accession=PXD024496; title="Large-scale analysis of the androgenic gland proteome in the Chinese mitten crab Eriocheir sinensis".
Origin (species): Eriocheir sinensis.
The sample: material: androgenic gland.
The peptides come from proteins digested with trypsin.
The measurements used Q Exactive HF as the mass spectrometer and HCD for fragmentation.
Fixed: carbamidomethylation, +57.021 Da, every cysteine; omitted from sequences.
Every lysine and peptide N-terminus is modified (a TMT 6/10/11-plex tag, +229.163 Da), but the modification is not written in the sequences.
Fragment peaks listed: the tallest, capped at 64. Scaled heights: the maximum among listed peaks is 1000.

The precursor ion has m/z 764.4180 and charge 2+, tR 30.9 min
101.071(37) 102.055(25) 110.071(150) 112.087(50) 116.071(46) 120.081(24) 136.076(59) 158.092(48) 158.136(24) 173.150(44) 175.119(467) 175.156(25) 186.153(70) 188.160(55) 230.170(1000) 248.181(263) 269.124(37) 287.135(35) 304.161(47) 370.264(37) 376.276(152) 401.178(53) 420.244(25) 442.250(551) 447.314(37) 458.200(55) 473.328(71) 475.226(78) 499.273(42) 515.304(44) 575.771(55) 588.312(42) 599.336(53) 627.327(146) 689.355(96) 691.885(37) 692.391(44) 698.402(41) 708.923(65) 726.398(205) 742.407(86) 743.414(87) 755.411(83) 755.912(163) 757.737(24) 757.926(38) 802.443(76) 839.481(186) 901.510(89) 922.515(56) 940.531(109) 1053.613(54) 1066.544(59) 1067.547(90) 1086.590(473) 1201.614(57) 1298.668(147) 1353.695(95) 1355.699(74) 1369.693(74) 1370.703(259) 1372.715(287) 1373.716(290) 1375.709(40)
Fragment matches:
175.119: y(1)
304.161: y(2)
475.226: y(4)
588.312: y(5)
689.355: y(6)
802.443: y(7)
901.510: y(8)
1086.590: y(10)
1201.614: y(11)
442.250: b(2)
499.273: b(3)
627.327: b(4)
726.398: b(5)
839.481: b(6)
940.531: b(7)
1053.613: b(8)
158.092: y(1)-17
287.135: y(2)-17
401.178: y(3)-17
458.200: y(4)-17
922.515: b(7)-18
599.336: a(4)
698.402: a(5)
755.411: p-18^2+
755.912: p-17^2+
101.071: imm. Q
102.055: imm. E
112.087: imm. R-17
230.170: tag ion
Sequences that fit:
1. PDGQVITIGNER | near certain, 99%
Chemical formula: C62[13C]4H111N18[15N]O22
Monoisotopic mass: 1526.8256 Da
Precursor error: -2.7 ppm
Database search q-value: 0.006
Precursor neutral mass: 1526.821 Da
Peptide ends: one end was not made by the enzyme